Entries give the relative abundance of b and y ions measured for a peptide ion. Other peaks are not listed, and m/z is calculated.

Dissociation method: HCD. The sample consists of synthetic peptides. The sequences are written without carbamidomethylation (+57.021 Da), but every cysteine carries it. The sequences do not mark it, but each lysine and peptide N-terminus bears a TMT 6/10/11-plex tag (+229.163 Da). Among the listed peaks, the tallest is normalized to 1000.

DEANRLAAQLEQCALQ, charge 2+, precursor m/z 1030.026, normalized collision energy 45
147.076   140 <y1>
260.160   40 <y2>
345.197   1000 <b1>
474.240   580 <b2>
535.793   200 <b8^2>
545.277   380 <b3>
599.823   910 <b9^2>
656.365   300 <b10^2>
659.320   250 <b4>
720.886   570 <b11^2>
784.915   260 <b12^2>
815.421   120 <b5>
864.930   80 <b13^2>
928.505   20 <b6>
999.542   50 <b7>
1070.579   120 <b8>
1198.638   100 <b9>
1311.722   30 <b10>
1440.764   70 <b11>

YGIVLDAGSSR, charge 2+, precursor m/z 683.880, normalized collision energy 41
175.119   330 <y1>
262.151   50 <y2>
349.183   20 <y3>
393.234   150 <b1>
406.204   60 <y4>
450.255   350 <b2>
477.242   1000 <y5>
563.339   410 <b3>
592.269   70 <y6>
662.407   340 <b4>
705.353   60 <y7>
775.492   70 <b5>
804.421   80 <y8>
890.518   280 <b6>
917.505   30 <y9>
961.556   30 <b7>
974.527   130 <y10>
1018.577   30 <b8>
1105.609   10 <b9>

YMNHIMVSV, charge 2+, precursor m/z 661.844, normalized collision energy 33
205.118   80 <y2>
304.187   20 <y3>
388.192   1000 <b4^2>
393.234   10 <b1>
435.227   10 <y4>
444.734   650 <b5^2>
510.254   370 <b6^2>
524.274   20 <b2>
559.788   100 <b7^2>
603.304   50 <b8^2>
638.317   250 <b3>
775.376   370 <b4>
888.460   70 <b5>
1019.500   20 <b6>

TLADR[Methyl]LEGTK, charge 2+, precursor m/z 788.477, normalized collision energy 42
331.218   580 <b1>
376.276   410 <y1>
444.302   420 <b2>
473.798   780 <y6^2>
477.323   140 <y2>
515.339   380 <b3>
521.808   40 <b7^2>
534.345   510 <y3>
566.830   40 <y8^2>
630.366   1000 <b4>
663.387   280 <y4>
776.472   240 <y5>
800.483   110 <b5>
946.588   110 <y6>
1042.609   160 <b7>
1200.679   70 <b9>
1245.736   40 <y9>

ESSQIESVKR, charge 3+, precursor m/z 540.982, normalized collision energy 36
175.119   730 <y1>
266.692   80 <y2^2>
359.213   300 <b1>
359.742   540 <y4^2>
424.264   80 <y5^2>
446.245   150 <b2>
480.806   60 <y6^2>
533.277   270 <b3>
588.351   110 <y8^2>
631.867   580 <y9^2>
661.335   1000 <b4>
718.477   70 <y4>
723.914   980 <b9^2>
774.419   370 <b5>
847.520   170 <y5>
903.462   390 <b6>
960.604   80 <y6>
990.494   160 <b7>
1089.562   110 <b8>
1262.727   80 <y9>

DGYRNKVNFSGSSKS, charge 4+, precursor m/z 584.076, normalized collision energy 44
106.050   140 <y1>
345.197   1000 <b1>
361.195   250 <b4^2>
398.233   70 <b6^3>
402.219   460 <b2>
418.217   130 <b5^2>
431.256   40 <b7^3>
463.308   530 <y2>
469.270   260 <b8^3>
500.293   50 <y10^3>
518.293   140 <b9^3>
538.307   280 <y11^3>
547.303   60 <b10^3>
550.340   580 <y3>
565.282   440 <b3>
590.341   40 <y12^3>
595.321   80 <b12^3>
637.372   310 <y4>
646.380   110 <b7^2>
663.702   90 <y14^3>
694.393   690 <y5>
703.401   130 <b8^2>
721.383   140 <b4>
781.425   450 <y6>
820.451   70 <b10^2>
835.426   200 <b5>
848.962   60 <b11^2>
928.494   190 <y7>
935.994   110 <b13^2>
1042.537   130 <y8>

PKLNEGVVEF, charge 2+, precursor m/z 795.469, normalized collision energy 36
166.086   40 <y1>
295.129   10 <y2>
520.829   220 <b5^2>
549.340   1000 <b6^2>
598.874   800 <b7^2>
648.408   340 <b8^2>
684.481   40 <b2>
712.929   190 <b9^2>
797.565   30 <b3>
911.608   50 <b4>
1040.651   70 <b5>
1097.672   160 <b6>
1196.740   110 <b7>
1295.809   30 <b8>

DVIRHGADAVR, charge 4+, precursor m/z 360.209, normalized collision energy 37
175.119   880 <y1>
274.187   420 <y2>
284.175   460 <b5^3>
303.182   30 <b6^3>
345.197   800 <b1>
345.224   370 <y3>
357.229   1000 <b4^2>
363.188   40 <y7^2>
365.212   40 <y10^3>
425.758   190 <b5^2>
441.239   50 <y8^2>
444.266   750 <b2>
454.269   290 <b6^2>
460.251   620 <y4>
489.788   70 <b7^2>
497.781   70 <y9^2>
531.289   80 <y5>
547.301   190 <b8^2>
557.350   350 <b3>
588.310   140 <y6>
713.451   150 <b4>
725.369   60 <y7>